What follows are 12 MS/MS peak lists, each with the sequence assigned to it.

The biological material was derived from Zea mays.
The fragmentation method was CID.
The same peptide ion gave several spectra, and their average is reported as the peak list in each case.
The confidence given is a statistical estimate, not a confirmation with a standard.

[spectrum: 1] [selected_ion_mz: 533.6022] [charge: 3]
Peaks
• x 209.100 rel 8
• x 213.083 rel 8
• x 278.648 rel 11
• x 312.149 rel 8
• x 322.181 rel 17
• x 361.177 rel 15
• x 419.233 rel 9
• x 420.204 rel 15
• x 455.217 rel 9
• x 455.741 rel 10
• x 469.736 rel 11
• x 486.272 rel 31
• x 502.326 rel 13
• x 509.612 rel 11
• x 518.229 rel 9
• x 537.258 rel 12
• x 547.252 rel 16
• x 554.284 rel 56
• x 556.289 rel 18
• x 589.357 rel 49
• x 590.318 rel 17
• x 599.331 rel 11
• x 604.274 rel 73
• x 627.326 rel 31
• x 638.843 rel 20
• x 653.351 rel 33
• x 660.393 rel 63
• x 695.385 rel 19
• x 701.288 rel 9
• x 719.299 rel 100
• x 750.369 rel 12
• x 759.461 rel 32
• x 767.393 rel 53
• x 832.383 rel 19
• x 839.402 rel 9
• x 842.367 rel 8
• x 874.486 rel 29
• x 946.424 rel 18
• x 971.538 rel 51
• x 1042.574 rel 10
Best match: KNPDVVNIDGWADR
Match confidence: 0.99
Elemental formula: C69H107N21O23 | Calculated monoisotopic mass: 1597.7849 Da | Residues the ladder does not order: K1-D4, A12-R14
Peaks accounted for: 719.299 [y6+]; 604.274 [y5+]; 554.284 [b5+]; 767.393 [b7+]; 653.351 [b6+]; 832.383 [y7+]; 946.424 [y8+]; 322.181 [b3-H2O+]; 547.252 [y4+]; 361.177 [y3+]; 750.369 [b7-NH3+]; 537.258 [b5-NH3+]; 701.288 [y6-H2O+]; 455.217 [b4+]; 312.149 [int. PDV]; 213.083 [int. PD]

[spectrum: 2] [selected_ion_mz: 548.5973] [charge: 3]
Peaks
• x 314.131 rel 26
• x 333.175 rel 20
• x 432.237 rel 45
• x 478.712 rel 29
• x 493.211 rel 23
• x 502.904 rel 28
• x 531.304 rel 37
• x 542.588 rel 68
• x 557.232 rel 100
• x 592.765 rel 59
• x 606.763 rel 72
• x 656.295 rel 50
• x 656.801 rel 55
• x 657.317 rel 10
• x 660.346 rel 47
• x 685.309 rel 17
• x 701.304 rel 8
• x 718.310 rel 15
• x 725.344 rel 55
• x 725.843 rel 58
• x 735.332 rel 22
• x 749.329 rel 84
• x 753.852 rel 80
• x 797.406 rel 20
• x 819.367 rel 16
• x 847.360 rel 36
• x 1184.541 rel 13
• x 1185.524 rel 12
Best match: HGHKEEEHEVVGEK
Match confidence: 0.99
Elemental formula: C69H106N22O25 | Calculated monoisotopic mass: 1642.7699 Da | Residues the ladder does not order: G12-E13
Peaks accounted for: 557.232 [b9++]; 749.329 [b13++]; 753.852 [y13++]; 606.763 [b10++]; 542.588 [parent-H2O+++]; 592.765 [y10++]; 725.843 [y12++ isotope]; 725.344 [y12++]; 656.801 [y11++]; 656.295 [b11++]; 660.346 [y6+]; 432.237 [y4+]; 531.304 [y5+]; 847.360 [b7+]; 502.904 [y13+++]; 314.131 [b3-H2O+]; 333.175 [y3+]; 797.406 [y7+]; 819.367 [a7+]; 718.310 [b6+]; 1184.541 [y10+]; 701.304 [b6-NH3+]

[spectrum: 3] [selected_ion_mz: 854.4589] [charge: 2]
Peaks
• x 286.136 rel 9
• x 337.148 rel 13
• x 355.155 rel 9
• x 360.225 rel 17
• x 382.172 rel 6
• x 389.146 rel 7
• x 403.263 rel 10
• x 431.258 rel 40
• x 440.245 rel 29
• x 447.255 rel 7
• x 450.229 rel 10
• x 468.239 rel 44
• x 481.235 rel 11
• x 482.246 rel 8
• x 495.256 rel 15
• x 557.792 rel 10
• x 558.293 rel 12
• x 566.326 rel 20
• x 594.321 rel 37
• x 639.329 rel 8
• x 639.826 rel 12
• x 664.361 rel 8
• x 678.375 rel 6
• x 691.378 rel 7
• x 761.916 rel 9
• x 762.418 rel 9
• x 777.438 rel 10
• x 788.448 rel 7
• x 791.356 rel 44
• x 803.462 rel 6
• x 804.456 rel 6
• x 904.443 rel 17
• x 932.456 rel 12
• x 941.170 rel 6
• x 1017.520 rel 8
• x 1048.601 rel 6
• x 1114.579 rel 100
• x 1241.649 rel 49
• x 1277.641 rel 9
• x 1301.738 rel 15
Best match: IVFAYPILPGDAFER
Match confidence: 0.90
Elemental formula: C83H122N18O21 | Calculated monoisotopic mass: 1706.9032 Da | Residues the ladder does not order: I1-F3, P9-R15
Peaks accounted for: 1114.579 [y10+]; 791.356 [y7+]; 431.258 [b4+]; 594.321 [b5+]; 566.326 [a5+]; 360.225 [b3+]; 904.443 [y8+]; 639.826 [y11++ isotope]; 558.293 [y10++ isotope]; 481.235 [int. VFAY]; 557.792 [y10++]; 403.263 [a4+]; 1277.641 [y11+]; 1017.520 [y9+]; 639.329 [y11++]; 691.378 [b6+]; 382.172 [int. FAY]; 804.456 [b7+]

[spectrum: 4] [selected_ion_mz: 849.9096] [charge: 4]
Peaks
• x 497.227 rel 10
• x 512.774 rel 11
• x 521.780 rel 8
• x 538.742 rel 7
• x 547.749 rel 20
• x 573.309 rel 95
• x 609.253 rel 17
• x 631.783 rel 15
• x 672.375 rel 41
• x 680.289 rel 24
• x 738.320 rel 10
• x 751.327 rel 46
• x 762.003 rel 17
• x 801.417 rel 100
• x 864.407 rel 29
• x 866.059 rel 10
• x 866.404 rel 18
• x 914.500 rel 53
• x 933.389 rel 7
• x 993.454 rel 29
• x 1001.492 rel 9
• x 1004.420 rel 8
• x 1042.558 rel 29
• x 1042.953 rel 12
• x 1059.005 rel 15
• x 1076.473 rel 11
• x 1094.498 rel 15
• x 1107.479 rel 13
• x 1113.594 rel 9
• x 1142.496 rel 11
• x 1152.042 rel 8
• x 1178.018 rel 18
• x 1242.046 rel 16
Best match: HNDELAALETWDN(deam)GKPYEQAAQIEVPMVAR
Match confidence: 0.98
Elemental formula: C148H226N40O50S | Calculated monoisotopic mass: 3395.6092 Da | Residues the ladder does not order: H1-L5, N13-E18, P26-R30
Peaks accounted for: 801.417 [y7+]; 573.309 [y5+]; 914.500 [y8+]; 751.327 [b7+]; 672.375 [y6+]; 993.454 [b9+]; 864.407 [b8+]; 1042.558 [y9+]; 680.289 [b6+]; 547.749 [b10++]; 1178.018 [b21++]; 866.404 [b23+++ isotope]; 762.003 [b20+++]; 609.253 [b5+]; 1242.046 [b22++]; 631.783 [b11-H2O++]; 1059.005 [y19++]; 1094.498 [b10+]; 1042.953 [b18++]; 512.774 [y9-H2O++]; 1142.496 [b20++]; 497.227 [b9++]; 738.320 [b19+++]; 866.059 [b23+++]; 1113.594 [y10+]; 1001.492 [y18++]; 1152.042 [y20++]; 521.780 [y9++]; 538.742 [b10-H2O++]

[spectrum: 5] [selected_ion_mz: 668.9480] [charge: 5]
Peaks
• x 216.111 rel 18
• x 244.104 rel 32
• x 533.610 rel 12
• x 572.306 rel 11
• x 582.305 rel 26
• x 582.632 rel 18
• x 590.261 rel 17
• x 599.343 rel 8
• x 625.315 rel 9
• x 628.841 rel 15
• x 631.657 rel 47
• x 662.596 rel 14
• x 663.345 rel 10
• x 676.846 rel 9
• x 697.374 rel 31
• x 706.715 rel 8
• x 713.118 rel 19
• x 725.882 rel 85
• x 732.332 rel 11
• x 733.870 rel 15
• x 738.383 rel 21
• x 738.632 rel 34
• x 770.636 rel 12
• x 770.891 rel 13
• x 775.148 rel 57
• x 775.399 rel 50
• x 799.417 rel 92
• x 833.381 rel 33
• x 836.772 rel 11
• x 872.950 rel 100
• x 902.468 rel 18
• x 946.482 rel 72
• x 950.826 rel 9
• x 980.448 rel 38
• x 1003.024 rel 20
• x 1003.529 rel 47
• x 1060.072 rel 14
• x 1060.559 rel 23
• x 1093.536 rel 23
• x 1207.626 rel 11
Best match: GWFTFGHATFALLFFFGHIWHGARTLFR
Match confidence: 0.90
Elemental formula: C168H222N42O32 | Calculated monoisotopic mass: 3339.7035 Da | Protein: Photosystem II CP47 reaction center protein (psbB, P05641) | Residues the ladder does not order: G1-W2, F3-H7, A8-A11, W20-R28
Peaks accounted for: 872.950 [y14++]; 799.417 [y13++]; 725.882 [y12++]; 946.482 [y15++]; 1003.529 [y16++ isotope]; 244.104 [b2+]; 697.374 [y11++]; 582.305 [y14+++]; 1003.024 [y16++]; 582.632 [y14+++ isotope]; 216.111 [a2+]; 628.841 [y10++]; 836.772 [y21+++]; 572.306 [y9++]; 706.715 [y17+++]

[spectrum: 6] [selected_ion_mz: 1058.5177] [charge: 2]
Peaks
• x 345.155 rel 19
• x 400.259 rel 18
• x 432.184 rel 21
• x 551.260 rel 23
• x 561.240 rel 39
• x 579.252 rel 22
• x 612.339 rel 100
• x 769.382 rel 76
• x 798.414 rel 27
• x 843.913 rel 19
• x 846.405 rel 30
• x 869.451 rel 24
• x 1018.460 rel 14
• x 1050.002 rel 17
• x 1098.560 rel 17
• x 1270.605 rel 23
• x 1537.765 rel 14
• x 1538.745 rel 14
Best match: LAC(cam)SFPAVGDSAAAWPDKPR
Match confidence: 0.90
Elemental formula: C94H142N26O28S | Calculated monoisotopic mass: 2115.0208 Da | Residues the ladder does not order: L1-C3, P6-V8, G9-D10, S11-A13, P16-D17, K18-R20
Peaks accounted for: 612.339 [y5+]; 769.382 [y15++]; 561.240 [b5-H2O+]; 846.405 [b8+]; 798.414 [y6+]; 869.451 [y7+]; 1270.605 [y12+]; 551.260 [a5+]; 579.252 [b5+]; 432.184 [b4+]; 345.155 [b3+]; 400.259 [y3+]; 1050.002 [parent-NH3++]; 1098.560 [y10+]; 1018.460 [b10+]; 1538.745 [y15+ isotope]; 1537.765 [y15+]

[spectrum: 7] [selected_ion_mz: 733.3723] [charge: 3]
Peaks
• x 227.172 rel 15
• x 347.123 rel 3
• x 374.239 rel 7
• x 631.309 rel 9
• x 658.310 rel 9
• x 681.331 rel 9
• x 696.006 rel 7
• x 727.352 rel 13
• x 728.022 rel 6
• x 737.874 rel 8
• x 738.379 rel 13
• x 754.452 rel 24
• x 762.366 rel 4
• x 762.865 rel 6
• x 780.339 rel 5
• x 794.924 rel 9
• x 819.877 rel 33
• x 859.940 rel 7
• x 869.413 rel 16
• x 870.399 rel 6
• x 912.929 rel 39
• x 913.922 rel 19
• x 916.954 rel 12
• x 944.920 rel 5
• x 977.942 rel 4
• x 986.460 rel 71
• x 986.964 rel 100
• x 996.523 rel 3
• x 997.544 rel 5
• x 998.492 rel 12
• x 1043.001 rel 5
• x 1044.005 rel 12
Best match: ILFSVDGDSHMNQPLQLQR
Match confidence: 0.90
Elemental formula: C95H152N28O30S | Calculated monoisotopic mass: 2197.0950 Da | Residues the ladder does not order: G7-Q13, P14-R19
Peaks accounted for: 986.964 [y17++ isotope]; 986.460 [y17++]; 912.929 [y16++]; 819.877 [y14++]; 754.452 [y6+]; 869.413 [y15++]; 227.172 [b2+]; 727.352 [parent-H2O+++]; 374.239 [b3+]; 762.865 [y13++ isotope]; 1043.001 [y18++]; 977.942 [y17-NH3++]; 762.366 [y13++]

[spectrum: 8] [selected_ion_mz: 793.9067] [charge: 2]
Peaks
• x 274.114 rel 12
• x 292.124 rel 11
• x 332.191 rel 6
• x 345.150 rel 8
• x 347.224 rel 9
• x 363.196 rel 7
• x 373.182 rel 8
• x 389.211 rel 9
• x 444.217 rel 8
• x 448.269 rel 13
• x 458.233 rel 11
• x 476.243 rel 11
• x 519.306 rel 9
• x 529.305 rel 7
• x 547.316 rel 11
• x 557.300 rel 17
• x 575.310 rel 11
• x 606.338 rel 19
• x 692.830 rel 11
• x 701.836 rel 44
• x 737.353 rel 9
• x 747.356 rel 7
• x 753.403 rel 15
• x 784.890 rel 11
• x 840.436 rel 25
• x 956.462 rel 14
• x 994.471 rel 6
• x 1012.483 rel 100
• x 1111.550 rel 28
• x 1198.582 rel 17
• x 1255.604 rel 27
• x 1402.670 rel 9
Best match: LAFGSVGDSFSATSIK
Match confidence: 0.99
Elemental formula: C71H111N17O24 | Calculated monoisotopic mass: 1585.7988 Da | Protein: Aquaporin TIP2-1 (TIP2-1, Q9ATL9) | Residues the ladder does not order: G7-D8, S14-K16
Peaks accounted for: 1012.483 [y10+]; 701.836 [y14++]; 1111.550 [y11+]; 1255.604 [y13+]; 840.436 [y8+]; 606.338 [y6+]; 557.300 [b6-H2O+]; 1198.582 [y12+]; 753.403 [y7+]; 448.269 [y4+]; 274.114 [int. FGS-H2O]; 547.316 [a6+]; 784.890 [parent-H2O++]; 575.310 [b6+]; 458.233 [b5-H2O+]; 476.243 [b5+]; 692.830 [y14-H2O++]; 292.124 [int. FGS]; 737.353 [y15++]; 519.306 [y5+]; 347.224 [y3+]; 389.211 [b4+]; 1402.670 [y14+]; 747.356 [b8+]; 994.471 [y10-H2O+]; 332.191 [b3+]

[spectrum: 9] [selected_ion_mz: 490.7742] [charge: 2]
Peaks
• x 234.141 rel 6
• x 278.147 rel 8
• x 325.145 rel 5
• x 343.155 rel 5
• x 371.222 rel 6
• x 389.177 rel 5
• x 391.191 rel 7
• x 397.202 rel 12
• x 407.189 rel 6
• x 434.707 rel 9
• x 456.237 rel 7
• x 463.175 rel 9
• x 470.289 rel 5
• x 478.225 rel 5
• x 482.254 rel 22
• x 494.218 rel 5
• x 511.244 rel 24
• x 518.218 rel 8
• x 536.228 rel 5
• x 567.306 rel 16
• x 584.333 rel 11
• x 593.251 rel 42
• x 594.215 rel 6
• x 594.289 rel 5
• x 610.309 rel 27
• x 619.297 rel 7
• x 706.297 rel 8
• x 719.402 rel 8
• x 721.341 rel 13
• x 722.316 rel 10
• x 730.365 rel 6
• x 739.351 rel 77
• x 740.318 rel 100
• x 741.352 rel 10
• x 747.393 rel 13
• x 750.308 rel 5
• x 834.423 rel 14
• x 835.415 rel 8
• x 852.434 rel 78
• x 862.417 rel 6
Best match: KLEVNYSK
Match confidence: 0.99
Elemental formula: C44H73N11O14 | Calculated monoisotopic mass: 979.5338 Da | Residues the ladder does not order: none
Peaks accounted for: 852.434 [y7+]; 739.351 [y6+]; 610.309 [y5+]; 511.244 [y4+]; 482.254 [parent-NH3++]; 567.306 [b5-NH3+]; 834.423 [b7+]; 721.341 [y6-H2O+]; 747.393 [b6+]; 397.202 [y3+]; 584.333 [b5+]; 719.402 [a6+]; 835.415 [b7+ isotope]; 456.237 [int. LEVN]; 730.365 [b6-NH3+]; 371.222 [b3+]; 234.141 [y2+]; 494.218 [y4-NH3+]; 343.155 [int. EVN]; 325.145 [int. EVN-H2O]; 470.289 [b4+]

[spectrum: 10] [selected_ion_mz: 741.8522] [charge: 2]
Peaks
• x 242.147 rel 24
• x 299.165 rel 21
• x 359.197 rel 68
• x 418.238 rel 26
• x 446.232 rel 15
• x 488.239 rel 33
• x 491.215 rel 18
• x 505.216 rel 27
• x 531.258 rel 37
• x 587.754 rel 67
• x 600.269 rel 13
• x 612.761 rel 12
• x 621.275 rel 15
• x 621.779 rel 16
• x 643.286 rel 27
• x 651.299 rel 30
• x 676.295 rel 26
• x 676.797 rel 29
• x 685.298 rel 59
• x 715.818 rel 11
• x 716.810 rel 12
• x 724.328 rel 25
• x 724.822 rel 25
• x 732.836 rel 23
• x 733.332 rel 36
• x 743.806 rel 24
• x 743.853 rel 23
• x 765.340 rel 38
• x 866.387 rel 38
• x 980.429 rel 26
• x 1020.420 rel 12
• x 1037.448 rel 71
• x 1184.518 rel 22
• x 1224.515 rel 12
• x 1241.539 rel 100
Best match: IQGFGNTNYEPSR
Match confidence: 0.99
Elemental formula: C64H95N19O22 | Calculated monoisotopic mass: 1481.6899 Da | Residues the ladder does not order: P11-R13
Peaks accounted for: 1241.539 [y11+]; 1037.448 [y9+]; 359.197 [y3+]; 685.298 [y12++]; 765.340 [y6+]; 866.387 [y7+]; 733.332 [parent-NH3++]; 488.239 [y4+]; 651.299 [y5+]; 676.797 [y12-H2O++ isotope]; 980.429 [y8+]; 676.295 [y12-H2O++]; 418.238 [a4+]; 242.147 [b2+]; 732.836 [parent-H2O++]; 1184.518 [y10+]; 299.165 [b3+]; 621.779 [y11++ isotope]; 621.275 [y11++]; 446.232 [b4+]; 600.269 [b6-NH3+]; 612.761 [y11-NH3++]; 1020.420 [y9-NH3+]; 1224.515 [y11-NH3+]

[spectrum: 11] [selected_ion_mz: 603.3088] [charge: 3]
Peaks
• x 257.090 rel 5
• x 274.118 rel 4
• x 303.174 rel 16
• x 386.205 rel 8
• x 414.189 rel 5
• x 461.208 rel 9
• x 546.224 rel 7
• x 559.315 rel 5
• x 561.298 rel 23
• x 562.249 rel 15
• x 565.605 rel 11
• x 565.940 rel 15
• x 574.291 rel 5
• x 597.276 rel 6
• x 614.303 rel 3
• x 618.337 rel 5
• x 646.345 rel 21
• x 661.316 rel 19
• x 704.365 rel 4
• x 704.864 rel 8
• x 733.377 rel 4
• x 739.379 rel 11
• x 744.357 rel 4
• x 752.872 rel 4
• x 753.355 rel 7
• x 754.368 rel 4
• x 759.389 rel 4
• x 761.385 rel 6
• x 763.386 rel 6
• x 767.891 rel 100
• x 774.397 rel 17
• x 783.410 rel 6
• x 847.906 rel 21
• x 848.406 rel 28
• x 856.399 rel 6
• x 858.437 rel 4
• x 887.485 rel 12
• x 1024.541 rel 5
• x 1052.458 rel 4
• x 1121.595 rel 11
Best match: LC(cam)GADGLPHLIVSGDQR
Match confidence: 0.99
Elemental formula: C76H126N24O25S | Calculated monoisotopic mass: 1806.9047 Da | Residues the ladder does not order: A4-D5, G6-L7, S13-D15, Q16-R17
Peaks accounted for: 767.891 [y15++]; 848.406 [y16++ isotope]; 561.298 [y10++]; 646.345 [y12++]; 847.906 [y16++]; 661.316 [y6+]; 774.397 [y7+]; 303.174 [y2+]; 565.940 [y16+++ isotope]; 562.249 [y5+]; 887.485 [y8+]; 565.605 [y16+++]; 739.379 [y14++]; 1121.595 [y10+]; 461.208 [b9++]; 753.355 [b15++]; 574.291 [b11++]; 1024.541 [y9+]; 274.118 [b2+]; 744.357 [b15-H2O++]

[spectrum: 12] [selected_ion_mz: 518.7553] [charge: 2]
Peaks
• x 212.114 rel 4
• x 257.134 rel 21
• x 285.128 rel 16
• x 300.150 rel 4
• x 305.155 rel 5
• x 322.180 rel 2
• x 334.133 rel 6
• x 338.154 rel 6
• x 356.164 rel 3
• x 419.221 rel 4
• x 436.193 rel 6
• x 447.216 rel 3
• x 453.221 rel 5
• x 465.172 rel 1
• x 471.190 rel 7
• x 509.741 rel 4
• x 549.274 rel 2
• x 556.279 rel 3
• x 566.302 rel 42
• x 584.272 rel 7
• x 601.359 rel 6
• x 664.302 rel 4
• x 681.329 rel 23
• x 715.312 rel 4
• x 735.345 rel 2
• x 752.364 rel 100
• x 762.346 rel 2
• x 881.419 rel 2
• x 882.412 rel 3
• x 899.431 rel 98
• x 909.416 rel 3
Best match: HFADIMFR
Match confidence: 0.99
Elemental formula: C48H69N13O11S | Calculated monoisotopic mass: 1035.4960 Da | Residues the ladder does not order: F7-R8
Peaks accounted for: 752.364 [y6+]; 899.431 [y7+]; 566.302 [y4+]; 681.329 [y5+]; 257.134 [a2+]; 285.128 [b2+]; 471.190 [b4+]; 584.272 [b5+]; 436.193 [y3-NH3+]; 334.133 [int. FAD]; 338.154 [b3-H2O+]; 453.221 [y3+]; 305.155 [y2-NH3+]; 715.312 [b6+]; 509.741 [parent-H2O++]; 300.150 [int. ADI]; 664.302 [y5-NH3+]; 447.216 [int. FADI]; 556.279 [a5+]; 356.164 [b3+]; 882.412 [y7-NH3+]; 322.180 [y2+]; 735.345 [y6-NH3+]; 549.274 [y4-NH3+]; 881.419 [y7-H2O+]